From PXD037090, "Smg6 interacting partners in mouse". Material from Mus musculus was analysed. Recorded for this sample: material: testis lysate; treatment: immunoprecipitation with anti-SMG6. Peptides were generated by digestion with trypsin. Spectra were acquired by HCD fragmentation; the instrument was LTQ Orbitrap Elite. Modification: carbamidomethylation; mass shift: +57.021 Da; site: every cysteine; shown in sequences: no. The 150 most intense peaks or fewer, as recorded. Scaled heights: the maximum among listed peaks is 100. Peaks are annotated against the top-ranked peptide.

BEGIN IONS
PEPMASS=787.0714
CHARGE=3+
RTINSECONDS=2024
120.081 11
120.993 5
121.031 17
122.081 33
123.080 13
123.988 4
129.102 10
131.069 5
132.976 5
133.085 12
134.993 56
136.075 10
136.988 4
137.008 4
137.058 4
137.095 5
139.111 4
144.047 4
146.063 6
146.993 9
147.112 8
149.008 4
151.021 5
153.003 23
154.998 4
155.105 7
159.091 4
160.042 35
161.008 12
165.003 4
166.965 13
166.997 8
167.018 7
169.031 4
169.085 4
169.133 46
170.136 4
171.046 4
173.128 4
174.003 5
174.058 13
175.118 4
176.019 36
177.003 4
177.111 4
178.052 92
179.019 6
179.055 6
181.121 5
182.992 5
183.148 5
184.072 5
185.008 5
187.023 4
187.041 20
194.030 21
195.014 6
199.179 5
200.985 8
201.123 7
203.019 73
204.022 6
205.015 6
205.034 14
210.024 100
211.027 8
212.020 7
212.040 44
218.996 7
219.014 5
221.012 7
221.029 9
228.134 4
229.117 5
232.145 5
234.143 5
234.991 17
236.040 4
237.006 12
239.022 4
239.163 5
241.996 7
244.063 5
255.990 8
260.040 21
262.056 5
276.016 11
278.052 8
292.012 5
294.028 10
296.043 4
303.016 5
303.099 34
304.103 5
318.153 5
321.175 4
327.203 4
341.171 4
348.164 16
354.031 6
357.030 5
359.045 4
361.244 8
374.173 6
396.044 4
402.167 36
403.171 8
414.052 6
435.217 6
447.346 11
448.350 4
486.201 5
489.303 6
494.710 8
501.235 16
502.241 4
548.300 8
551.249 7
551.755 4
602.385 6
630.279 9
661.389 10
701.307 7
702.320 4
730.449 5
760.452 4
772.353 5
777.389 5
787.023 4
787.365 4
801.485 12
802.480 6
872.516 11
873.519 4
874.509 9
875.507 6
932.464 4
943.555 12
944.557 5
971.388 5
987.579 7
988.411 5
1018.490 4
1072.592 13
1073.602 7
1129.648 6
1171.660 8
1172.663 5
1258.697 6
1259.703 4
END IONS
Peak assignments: 129.10: y1-H2O | 147.11: y1 | 234.14: y2 | 321.18: y3 | 435.22: y4 | 548.30: y5 | 661.39: y6 | 760.45: y7 | 971.39: b9-NH3 | 987.58: y9 | 988.41: b9 | 1129.65: y11 | 1258.70: y12 | 1259.70: y12 13C
Candidate sequences:
1) QALM(+15.99)DNANNLEAALNVLLNSSK 0.90
Modified residues: oxidation on M4 | Monoisotopic mass: 2358.1849 Da | Protein's organism: Mus musculus | Precursor neutral mass: 2358.192 Da | Order not fixed by the main ion series: Q1-N9, L14-N15